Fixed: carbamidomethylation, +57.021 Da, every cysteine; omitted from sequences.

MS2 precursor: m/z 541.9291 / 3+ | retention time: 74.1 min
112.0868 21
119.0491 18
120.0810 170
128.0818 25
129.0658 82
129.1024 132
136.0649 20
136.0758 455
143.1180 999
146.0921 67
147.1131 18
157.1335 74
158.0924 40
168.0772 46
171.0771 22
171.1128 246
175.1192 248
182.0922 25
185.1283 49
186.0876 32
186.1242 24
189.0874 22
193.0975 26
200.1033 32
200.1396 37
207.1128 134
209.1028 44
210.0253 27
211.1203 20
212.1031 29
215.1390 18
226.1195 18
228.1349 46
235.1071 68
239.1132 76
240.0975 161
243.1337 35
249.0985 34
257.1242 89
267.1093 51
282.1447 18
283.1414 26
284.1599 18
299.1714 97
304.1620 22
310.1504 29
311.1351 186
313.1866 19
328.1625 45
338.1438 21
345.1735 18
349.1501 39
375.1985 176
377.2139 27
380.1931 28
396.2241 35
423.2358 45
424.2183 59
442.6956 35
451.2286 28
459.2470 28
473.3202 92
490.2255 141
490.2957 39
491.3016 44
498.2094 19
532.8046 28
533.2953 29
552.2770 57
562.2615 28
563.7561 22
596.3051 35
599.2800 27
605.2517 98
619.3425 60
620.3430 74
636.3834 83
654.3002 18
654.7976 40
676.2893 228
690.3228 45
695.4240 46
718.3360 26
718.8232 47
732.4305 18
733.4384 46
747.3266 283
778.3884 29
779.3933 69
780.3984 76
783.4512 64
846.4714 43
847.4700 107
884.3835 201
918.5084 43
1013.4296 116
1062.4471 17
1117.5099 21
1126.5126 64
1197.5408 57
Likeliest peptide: AVQQALEHAADDAER, 0.99
Modified residues: none; Calculated mass: 1622.7649 Da; Precursor error: +0.4 ppm; Bonds covered: 13 of 14; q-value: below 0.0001; Protein: Kinteoplast poly(A) polymerase complex 1 subunit (LtaPh_3228700, A0A640KPE5); Observed mass: 1622.765 Da
Peak identities: 112.0868 (Imm-R-NH3), 143.1180 (a2+), 157.1335 (internal-AL-CO), 158.0924 (y1-NH3+), 171.1128 (b2+), 175.1192 (y1+), 185.1283 (internal-AL), 200.1033 (internal-QA), 200.1396 (internal-VQ-CO), 209.1028 (internal-HA), 215.1390 (internal-LE-CO), 228.1349 (internal-VQ), 239.1132 (internal-EH-CO), 243.1337 (internal-LE), 249.0985 (internal-EH-H2O), 257.1242 (internal-QQ), 267.1093 (internal-EH), 282.1447 (b3-NH3+), 299.1714 (b3+), 304.1620 (y2+), 313.1866 (internal-QAL), 328.1625 (internal-QQA), 338.1438 (internal-EHA), 375.1985 (y3+), 380.1931 (internal-LEH), 442.6956 (y8++), 451.2286 (internal-ALEH), 490.2255 (y4+), 498.2094 (y9-H2O++), 563.7561 (y10++), 599.2800 (y11++), 605.2517 (y5+), 654.3002 (y12-H2O++), 654.7976 (y12-NH3++), 676.2893 (y6+), 718.3360 (y13-H2O++), 718.8232 (y13-NH3++), 747.3266 (y7+), 884.3835 (y8+), 1013.4296 (y9+), 1126.5126 (y10+), 1197.5408 (y11+)

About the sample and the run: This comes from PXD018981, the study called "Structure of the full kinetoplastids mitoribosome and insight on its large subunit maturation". The study covers Leishmania tarentolae and Trypanosoma cruzi cruzi. Proteins were subjected to digestion with trypsin. These are HCD spectra acquired on Q Exactive.